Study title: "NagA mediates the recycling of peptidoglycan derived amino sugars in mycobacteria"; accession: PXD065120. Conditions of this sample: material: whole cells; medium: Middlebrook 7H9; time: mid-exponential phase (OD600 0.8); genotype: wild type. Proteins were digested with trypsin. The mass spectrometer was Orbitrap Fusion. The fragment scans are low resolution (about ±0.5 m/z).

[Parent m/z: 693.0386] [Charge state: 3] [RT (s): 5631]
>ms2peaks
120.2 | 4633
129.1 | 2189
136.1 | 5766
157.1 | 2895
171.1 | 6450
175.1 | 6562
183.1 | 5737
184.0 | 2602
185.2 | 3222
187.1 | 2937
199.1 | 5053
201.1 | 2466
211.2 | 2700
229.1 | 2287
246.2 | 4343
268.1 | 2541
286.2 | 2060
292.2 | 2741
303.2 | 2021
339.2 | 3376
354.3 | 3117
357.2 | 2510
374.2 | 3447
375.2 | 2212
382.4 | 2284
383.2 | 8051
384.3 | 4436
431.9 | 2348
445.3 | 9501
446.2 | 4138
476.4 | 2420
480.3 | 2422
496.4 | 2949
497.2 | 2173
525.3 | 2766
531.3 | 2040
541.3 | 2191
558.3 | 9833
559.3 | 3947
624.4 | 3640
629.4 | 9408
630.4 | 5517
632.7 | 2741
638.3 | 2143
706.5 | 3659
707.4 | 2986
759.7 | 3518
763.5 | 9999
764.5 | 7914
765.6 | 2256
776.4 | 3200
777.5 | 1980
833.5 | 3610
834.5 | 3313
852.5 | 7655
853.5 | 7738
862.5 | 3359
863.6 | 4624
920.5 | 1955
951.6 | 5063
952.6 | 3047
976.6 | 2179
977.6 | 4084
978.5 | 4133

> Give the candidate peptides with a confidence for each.
1. (ac)-MTVWFITGASRGLGAQIAR | almost certain

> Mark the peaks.
120.2 [imm F]; 157.1 [y1-H2O+]; 175.1 [y1+]; 229.1 [y2-NH3+]; 246.2 [y2+]; 374.2 [b3+]; 525.3 [b9++]; 541.3 [y5-NH3+ or y11-H2O++]; 558.3 [y5+]; 559.3 [y5+ M+1]; 629.4 [y13++]; 759.7 [y15++]; 852.5 [y16++]; 978.5 [b8+]